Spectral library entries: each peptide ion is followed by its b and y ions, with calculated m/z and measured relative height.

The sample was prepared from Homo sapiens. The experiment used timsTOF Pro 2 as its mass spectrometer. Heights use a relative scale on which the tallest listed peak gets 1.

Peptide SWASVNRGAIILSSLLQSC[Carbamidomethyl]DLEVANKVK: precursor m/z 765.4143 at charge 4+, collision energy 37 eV
Masse 274.119 Int. 0.423 b2
Masse 345.156 Int. 0.591 b3
Masse 465.233 Int. 0.652 b9(2+)
Masse 488.319 Int. 0.296 y4
Masse 508.293 Int. 0.530 y9(2+)
Masse 521.775 Int. 0.559 b10(2+)
Masse 559.356 Int. 0.258 y5
Masse 578.317 Int. 0.568 b11(2+)
Masse 588.308 Int. 0.639 y10(2+)
Masse 634.859 Int. 0.681 b12(2+)
Masse 658.425 Int. 0.338 y6
Masse 695.853 Int. 1.000 y12(2+)
Masse 752.395 Int. 0.540 y13(2+)
Masse 787.467 Int. 0.441 y7
Masse 808.937 Int. 0.835 y14(2+)
Masse 852.453 Int. 0.582 y15(2+)
Masse 895.969 Int. 0.676 y16(2+)
Masse 900.551 Int. 0.155 y8
Masse 929.459 Int. 0.517 b9
Masse 952.512 Int. 0.831 y17(2+)
Masse 1015.578 Int. 0.216 y9
Masse 1042.543 Int. 0.460 b10
Masse 1065.596 Int. 0.455 y19(2+)
Masse 1155.627 Int. 0.178 b11
Masse 1175.609 Int. 0.296 y10
Masse 1262.641 Int. 0.235 y11
Masse 1268.711 Int. 0.197 b12
Masse 1555.859 Int. 0.235 b15

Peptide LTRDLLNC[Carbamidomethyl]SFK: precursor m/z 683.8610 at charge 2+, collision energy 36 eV
Masse 294.181 Int. 0.680 y2
Masse 381.213 Int. 0.771 y3
Masse 486.267 Int. 0.385 b4
Masse 541.244 Int. 0.647 y4
Masse 599.351 Int. 0.828 b5
Masse 655.287 Int. 1.000 y5
Masse 712.435 Int. 0.459 b6
Masse 768.371 Int. 0.508 y6
Masse 826.478 Int. 0.574 b7
Masse 881.455 Int. 0.697 y7
Masse 986.509 Int. 0.713 b8
Masse 996.482 Int. 0.213 y8
Masse 1073.541 Int. 0.762 b9
Masse 1220.609 Int. 0.410 b10

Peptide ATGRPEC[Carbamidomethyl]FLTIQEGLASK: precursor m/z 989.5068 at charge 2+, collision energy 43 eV
Masse 475.287 Int. 0.752 y5
Masse 612.310 Int. 0.590 b6
Masse 732.389 Int. 1.000 y7
Masse 772.341 Int. 0.539 b7
Masse 845.473 Int. 0.504 y8
Masse 1246.625 Int. 0.786 b11
Masse 1374.683 Int. 0.547 b12
Masse 1495.746 Int. 0.393 y13
Masse 1503.726 Int. 0.812 b13

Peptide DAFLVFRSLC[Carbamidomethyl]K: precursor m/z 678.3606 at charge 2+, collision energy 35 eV
Masse 307.143 Int. 0.757 y2
Masse 334.140 Int. 1.000 b3
Masse 447.224 Int. 0.563 b4
Masse 507.260 Int. 0.520 y4
Masse 663.361 Int. 0.840 y5
Masse 693.361 Int. 0.321 b6
Masse 810.429 Int. 0.558 y6
Masse 849.462 Int. 0.508 b7
Masse 909.497 Int. 0.972 y7
Masse 936.494 Int. 0.569 b8
Masse 1022.582 Int. 0.376 y8
Masse 1049.578 Int. 0.309 b9
Masse 1169.650 Int. 0.497 y9
Masse 1209.609 Int. 0.238 b10

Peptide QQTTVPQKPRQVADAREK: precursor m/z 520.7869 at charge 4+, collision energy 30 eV
Masse 252.150 Int. 0.622 y4(2+)
Masse 257.124 Int. 0.240 b2
Masse 309.664 Int. 0.127 y5(2+)
Masse 345.182 Int. 0.035 y6(2+)
Masse 503.294 Int. 0.611 y4
Masse 536.797 Int. 0.332 y9(2+)
Masse 558.288 Int. 0.276 b5
Masse 585.323 Int. 0.495 y10(2+)
Masse 618.321 Int. 0.279 y5
Masse 649.370 Int. 0.124 y11(2+)
Masse 689.358 Int. 0.300 y6
Masse 713.400 Int. 0.336 y12(2+)
Masse 761.926 Int. 1.000 y13(2+)
Masse 789.423 Int. 0.307 b14(2+)
Masse 811.460 Int. 0.247 y14(2+)
Masse 861.984 Int. 0.343 y15(2+)
Masse 916.485 Int. 0.272 y8

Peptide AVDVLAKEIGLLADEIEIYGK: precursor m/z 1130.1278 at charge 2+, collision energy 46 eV
Masse 385.208 Int. 0.545 b4
Masse 480.282 Int. 0.691 y4
Masse 498.292 Int. 0.423 b5
Masse 569.329 Int. 0.423 b6
Masse 609.324 Int. 0.667 y5
Masse 697.424 Int. 0.618 b7
Masse 722.408 Int. 0.301 y6
Masse 826.467 Int. 0.650 b8
Masse 939.551 Int. 0.561 b9
Masse 966.478 Int. 0.252 y8
Masse 996.572 Int. 0.650 b10
Masse 1037.515 Int. 0.756 y9
Masse 1109.656 Int. 0.756 b11
Masse 1150.599 Int. 0.821 y10
Masse 1222.741 Int. 0.358 b12
Masse 1263.683 Int. 0.959 y11
Masse 1320.705 Int. 0.732 y12
Masse 1433.789 Int. 1.000 y13
Masse 1562.831 Int. 0.236 y14

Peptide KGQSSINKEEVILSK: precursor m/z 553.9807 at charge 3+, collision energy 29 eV
Masse 347.229 Int. 0.863 y3
Masse 460.313 Int. 0.542 y4
Masse 473.284 Int. 0.627 y8(2+)
Masse 488.246 Int. 0.712 b5
Masse 530.306 Int. 0.654 y9(2+)
Masse 601.330 Int. 0.392 b6
Masse 630.364 Int. 0.575 y11(2+)
Masse 688.424 Int. 0.242 y6
Masse 766.420 Int. 1.000 y14(2+)
Masse 817.467 Int. 0.464 y7
Masse 843.468 Int. 0.425 b8

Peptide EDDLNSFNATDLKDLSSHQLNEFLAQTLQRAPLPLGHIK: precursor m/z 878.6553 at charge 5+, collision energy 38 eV
Masse 245.077 Int. 0.551 b2
Masse 360.104 Int. 0.633 b3
Masse 473.188 Int. 0.437 b4
Masse 473.298 Int. 0.316 y9(2+)
Masse 587.231 Int. 0.595 b5
Masse 664.414 Int. 0.374 y6
Masse 674.263 Int. 0.297 b6
Masse 722.443 Int. 1.000 y13(2+)
Masse 786.473 Int. 0.538 y14(2+)
Masse 821.991 Int. 1.000 y15(2+)
Masse 878.533 Int. 0.791 y16(2+)
Masse 945.588 Int. 0.411 y9
Masse 952.067 Int. 0.734 y17(2+)
Masse 1130.152 Int. 0.551 y20(2+)
Masse 1473.691 Int. 0.215 b26(2+)

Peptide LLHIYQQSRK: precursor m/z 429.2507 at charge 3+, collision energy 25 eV
Masse 364.234 Int. 0.807 b3
Masse 390.246 Int. 0.764 y3
Masse 405.217 Int. 0.893 y6(2+)
Masse 461.759 Int. 0.893 y7(2+)
Masse 477.318 Int. 0.493 b4
Masse 518.305 Int. 1.000 y4
Masse 530.288 Int. 0.950 y8(2+)
Masse 640.382 Int. 0.593 b5
Masse 646.363 Int. 0.586 y5
Masse 809.426 Int. 0.557 y6
Masse 922.510 Int. 0.878 y7

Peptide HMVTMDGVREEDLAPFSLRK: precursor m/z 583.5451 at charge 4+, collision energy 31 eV
Masse 269.107 Int. 0.226 b2
Masse 303.214 Int. 0.159 y2
Masse 368.175 Int. 0.373 b3
Masse 374.229 Int. 0.604 y6(2+)
Masse 416.298 Int. 0.229 y3
Masse 469.223 Int. 0.254 b4
Masse 503.330 Int. 0.396 y4
Masse 588.325 Int. 0.256 y10(2+)
Masse 643.287 Int. 0.348 b11(2+)
Masse 650.398 Int. 0.433 y5
Masse 700.800 Int. 1.000 b12(2+)
Masse 715.290 Int. 0.199 b6
Masse 747.451 Int. 0.492 y6
Masse 757.342 Int. 0.311 b13(2+)
Masse 772.312 Int. 0.197 b7
Masse 792.861 Int. 0.092 b14(2+)
Masse 818.488 Int. 0.174 y7
Masse 931.572 Int. 0.162 y8
Masse 931.975 Int. 0.159 y16(2+)